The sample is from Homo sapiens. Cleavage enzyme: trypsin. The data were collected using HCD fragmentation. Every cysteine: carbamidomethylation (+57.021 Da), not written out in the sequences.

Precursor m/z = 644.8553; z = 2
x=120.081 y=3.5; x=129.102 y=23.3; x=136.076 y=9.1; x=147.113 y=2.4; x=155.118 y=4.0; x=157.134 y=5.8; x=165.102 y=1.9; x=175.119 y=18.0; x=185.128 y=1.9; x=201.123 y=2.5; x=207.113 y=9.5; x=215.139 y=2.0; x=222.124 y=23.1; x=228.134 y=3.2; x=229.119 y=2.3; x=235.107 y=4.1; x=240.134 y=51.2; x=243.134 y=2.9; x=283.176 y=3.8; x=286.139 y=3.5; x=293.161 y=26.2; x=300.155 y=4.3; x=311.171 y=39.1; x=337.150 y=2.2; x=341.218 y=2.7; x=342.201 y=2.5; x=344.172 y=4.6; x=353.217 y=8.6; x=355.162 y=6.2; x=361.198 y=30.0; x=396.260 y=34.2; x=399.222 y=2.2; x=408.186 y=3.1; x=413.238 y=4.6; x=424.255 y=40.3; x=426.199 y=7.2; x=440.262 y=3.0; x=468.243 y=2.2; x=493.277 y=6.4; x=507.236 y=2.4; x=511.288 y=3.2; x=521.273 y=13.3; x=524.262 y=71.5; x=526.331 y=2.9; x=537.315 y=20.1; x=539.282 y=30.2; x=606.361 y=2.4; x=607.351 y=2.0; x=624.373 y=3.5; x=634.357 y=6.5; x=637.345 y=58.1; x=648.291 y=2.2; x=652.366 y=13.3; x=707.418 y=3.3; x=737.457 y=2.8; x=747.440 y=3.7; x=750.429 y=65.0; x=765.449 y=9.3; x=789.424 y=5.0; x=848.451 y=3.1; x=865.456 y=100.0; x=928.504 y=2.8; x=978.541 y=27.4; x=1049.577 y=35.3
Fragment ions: {"136.076": "immonium Y", "157.134": "internal AI-CO", "175.119": "y1", "185.128": "internal AI", "201.123": "internal ID-CO", "222.124": "b2-H2O", "229.119": "internal ID", "240.134": "b2", "283.176": "a3", "293.161": "b3-H2O", "300.155": "internal AID", "311.171": "b3", "342.201": "internal IDL", "344.172": "y2-NH3", "361.198": "y2", "396.260": "a4", "413.238": "internal AIDL", "424.255": "b4", "507.236": "y3-NH3", "511.288": "a5", "521.273": "b5-H2O", "524.262": "y3", "539.282": "b5", "624.373": "a6", "634.357": "b6-H2O", "637.345": "y4", "652.366": "b6", "737.457": "a7", "747.440": "b7-H2O", "750.429": "y5", "765.449": "b7", "865.456": "y6", "978.541": "y7", "1049.577": "y8"}
Assignment: (pyro)-QKAIDLLYWR - 99%
Modified residues: cyclisation to pyroglutamate on the N-terminus
Calculated mass: 1287.6976 Da
Precursor error: -1.2 ppm
Bonds covered: 8 of 9
Stretches of unproven order: Q1-K2